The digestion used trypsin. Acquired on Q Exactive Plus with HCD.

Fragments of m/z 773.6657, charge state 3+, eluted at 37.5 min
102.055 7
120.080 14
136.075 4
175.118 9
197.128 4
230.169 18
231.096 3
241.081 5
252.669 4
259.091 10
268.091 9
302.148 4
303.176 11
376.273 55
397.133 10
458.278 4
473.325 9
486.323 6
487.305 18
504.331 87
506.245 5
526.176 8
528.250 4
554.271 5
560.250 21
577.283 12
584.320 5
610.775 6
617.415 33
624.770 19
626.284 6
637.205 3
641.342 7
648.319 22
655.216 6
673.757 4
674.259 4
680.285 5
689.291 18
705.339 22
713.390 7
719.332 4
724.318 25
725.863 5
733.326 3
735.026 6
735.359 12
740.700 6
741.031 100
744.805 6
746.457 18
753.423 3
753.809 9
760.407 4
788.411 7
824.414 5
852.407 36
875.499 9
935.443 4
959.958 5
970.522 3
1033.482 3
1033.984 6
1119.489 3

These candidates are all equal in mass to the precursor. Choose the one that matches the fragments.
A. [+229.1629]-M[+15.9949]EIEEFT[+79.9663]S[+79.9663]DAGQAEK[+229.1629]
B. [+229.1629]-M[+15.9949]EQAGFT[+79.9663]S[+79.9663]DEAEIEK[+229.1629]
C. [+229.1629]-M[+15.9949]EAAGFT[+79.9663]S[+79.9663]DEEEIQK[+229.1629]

[+229.1629]-M[+15.9949]EAAGFT[+79.9663]S[+79.9663]DEEEIQK[+229.1629], listed as C. The number of matched b and y ions is 2 for A, 3 for B and 11 for C.

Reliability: 0.99
Ions assigned: 102.055 is immonium E | 120.080 is immonium F | 230.169 is intact tag | 231.096 is internal EE-CO | 241.081 is internal EE-H2O | 252.669 is y2^2+ | 259.091 is internal EE | 376.273 is y1 | 486.323 is y2-H2O | 487.305 is y2-NH3 | 504.331 is y2 | 506.245 is b2 | 577.283 is b3 | 584.320 is b4-CH4SO | 617.415 is y3 | 641.342 is b5-CH4SO | 648.319 is b4 | 705.339 is b5 | 746.457 is y4 | 788.411 is b6-CH4SO | 824.414 is a6 | 852.407 is b6 | 875.499 is y5 | 935.443 is b7-H3PO4